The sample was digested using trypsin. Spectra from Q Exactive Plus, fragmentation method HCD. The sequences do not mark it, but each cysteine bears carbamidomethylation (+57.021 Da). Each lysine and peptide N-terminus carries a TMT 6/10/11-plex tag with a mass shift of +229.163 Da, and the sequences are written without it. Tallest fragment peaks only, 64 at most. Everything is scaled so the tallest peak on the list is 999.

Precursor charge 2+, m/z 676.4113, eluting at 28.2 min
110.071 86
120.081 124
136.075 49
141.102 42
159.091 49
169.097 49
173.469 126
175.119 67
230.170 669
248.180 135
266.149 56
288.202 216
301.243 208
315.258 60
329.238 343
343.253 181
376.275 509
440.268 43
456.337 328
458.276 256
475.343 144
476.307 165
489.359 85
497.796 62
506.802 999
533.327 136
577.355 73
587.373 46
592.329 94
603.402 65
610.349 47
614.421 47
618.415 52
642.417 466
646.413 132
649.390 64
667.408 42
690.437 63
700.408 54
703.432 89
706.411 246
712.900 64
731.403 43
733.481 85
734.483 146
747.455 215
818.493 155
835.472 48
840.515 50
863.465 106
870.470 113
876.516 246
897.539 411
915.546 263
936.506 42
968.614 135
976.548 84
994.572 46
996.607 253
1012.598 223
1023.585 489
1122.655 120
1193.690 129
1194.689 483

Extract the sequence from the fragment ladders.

The 2+ precursor ion, m/z 676.4113, has neutral mass 1350.808 Da.

For the y series, read from the C-terminus and start from water plus a proton (19.018):
y1 376.275: +357.257 = K(+229.16)
y2 489.359: +113.084 = L/I
y3 649.390: +160.031 = C(+57.02)
y4 706.411: +57.021 = G
y6 876.516: +170.105 = a gap, perhaps A + V, or G + L/I
y7 1023.585: +147.069 = F
What remains between the final y ion and the whole peptide (MH+)? 328.23 = V with the terminal +229.16

Series: b; read from: N-terminus; start: a proton (1.007):
b1 329.238: +328.231 = V with the terminal +229.16
b2 476.307: +147.069 = F
b3 533.327: +57.020 = G
b4 646.413: +113.086 = L/I
b5 703.432: +57.019 = G
b6 863.465: +160.033 = C(+57.02)
b7 976.548: +113.083 = L/I
Step from the final b ion to the whole peptide (MH+ - H2O): 357.26 = K(+229.16)

The matched sequence, VFGLGCIK, has a theoretical mass of 1350.810 Da. The ladders do not distinguish L from I.

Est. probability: 0.99
Fragment assignments:
- y1, 376.275
- y2, 489.359
- y3, 649.390
- y4, 706.411
- y6, 876.516
- y7, 1023.585
- b1, 329.238
- b2, 476.307
- b3, 533.327
- b4, 646.413
- b5, 703.432
- b6, 863.465
- b7, 976.548
- a1, 301.243
- a4, 618.415
- a6, 835.472
- p-H2O 2+, 667.408
- immonium F, 120.081
- tag ion, 230.170